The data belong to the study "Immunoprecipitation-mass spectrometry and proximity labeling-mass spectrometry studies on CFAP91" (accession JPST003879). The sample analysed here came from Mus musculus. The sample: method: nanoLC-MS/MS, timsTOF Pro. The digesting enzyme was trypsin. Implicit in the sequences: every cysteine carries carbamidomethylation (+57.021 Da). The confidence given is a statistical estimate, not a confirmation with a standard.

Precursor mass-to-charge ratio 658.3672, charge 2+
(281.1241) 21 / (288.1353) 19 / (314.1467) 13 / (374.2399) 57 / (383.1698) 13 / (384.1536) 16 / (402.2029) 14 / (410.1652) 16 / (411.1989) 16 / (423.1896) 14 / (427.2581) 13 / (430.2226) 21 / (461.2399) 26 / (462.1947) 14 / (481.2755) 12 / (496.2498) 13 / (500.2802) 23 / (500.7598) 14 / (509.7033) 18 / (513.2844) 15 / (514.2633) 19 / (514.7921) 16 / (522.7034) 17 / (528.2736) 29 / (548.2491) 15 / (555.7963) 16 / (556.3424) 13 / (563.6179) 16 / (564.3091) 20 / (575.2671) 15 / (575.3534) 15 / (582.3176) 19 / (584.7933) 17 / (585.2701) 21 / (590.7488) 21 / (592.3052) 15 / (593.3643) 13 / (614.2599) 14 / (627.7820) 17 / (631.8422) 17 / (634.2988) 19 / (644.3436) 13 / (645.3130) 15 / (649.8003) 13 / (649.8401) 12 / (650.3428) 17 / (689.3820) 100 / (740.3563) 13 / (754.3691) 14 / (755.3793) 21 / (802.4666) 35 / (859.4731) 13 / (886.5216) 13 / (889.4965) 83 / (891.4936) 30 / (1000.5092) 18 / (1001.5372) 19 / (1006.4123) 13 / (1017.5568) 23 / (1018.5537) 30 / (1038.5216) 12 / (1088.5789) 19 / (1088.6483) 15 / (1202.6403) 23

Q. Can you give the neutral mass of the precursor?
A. 1314.720 Da, i.e. (m/z − 1.00728) × 2.

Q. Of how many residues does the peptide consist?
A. Peptide length = 12 residues.

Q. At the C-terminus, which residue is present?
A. Lysine, K.

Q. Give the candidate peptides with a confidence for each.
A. LGQQSIDISNIK
Reliability: very strong, 99%

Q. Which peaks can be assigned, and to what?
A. 689.3820 y6, 889.4965 y8, 374.2399 y3, 802.4666 y7, 1017.5568 y9, 500.2802 y9-H2O^2, 1202.6403 y11, 564.3091 y10-H2O^2, 514.2633 b5, 496.2498 b5-H2O, 314.1467 int(GQQ), 556.3424 y5-H2O, 1038.5216 b10-H2O

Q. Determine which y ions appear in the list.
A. y3, y6, y7, y8, y9 and y11.